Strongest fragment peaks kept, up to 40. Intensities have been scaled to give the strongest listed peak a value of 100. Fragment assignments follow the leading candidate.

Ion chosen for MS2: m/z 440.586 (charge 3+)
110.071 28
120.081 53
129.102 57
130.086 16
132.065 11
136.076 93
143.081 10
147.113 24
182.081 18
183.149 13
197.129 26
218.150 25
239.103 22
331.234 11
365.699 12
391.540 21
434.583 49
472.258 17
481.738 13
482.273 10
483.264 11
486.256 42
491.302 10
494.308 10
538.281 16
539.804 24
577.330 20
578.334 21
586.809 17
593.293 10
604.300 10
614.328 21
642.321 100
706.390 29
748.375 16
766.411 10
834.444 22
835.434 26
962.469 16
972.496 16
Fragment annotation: 110.071 is imm. H, 129.102 is y1-H2O, 130.086 is y1-NH3, 147.113 is y1, 218.150 is y2, 331.234 is y3, 434.583 is precursor-H2O³⁺, 482.273 is internal LRPD, 483.264 is y8²⁺, 486.256 is b8-H2O²⁺, 494.308 is b4-NH3, 539.804 is y9²⁺, 706.390 is b6-NH3, 834.444 is b7-H2O, 835.434 is b7-NH3, 972.496 is b8-NH3
Top candidate: QILRPDEHIAK (0.99)
PTMs: none
Calculated monoisotopic mass: 1318.7357 Da
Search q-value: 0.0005
Order taken from the database: Q1-I2, R4-H8

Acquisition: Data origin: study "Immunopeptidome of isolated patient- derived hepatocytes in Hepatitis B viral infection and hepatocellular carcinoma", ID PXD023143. Sample species: Homo sapiens. Experimental condition: extract: HLA-I bound peptides (immunoprecipitation). No protease was added before measurement. MS/MS on Orbitrap Fusion Lumos, fragmentation by HCD.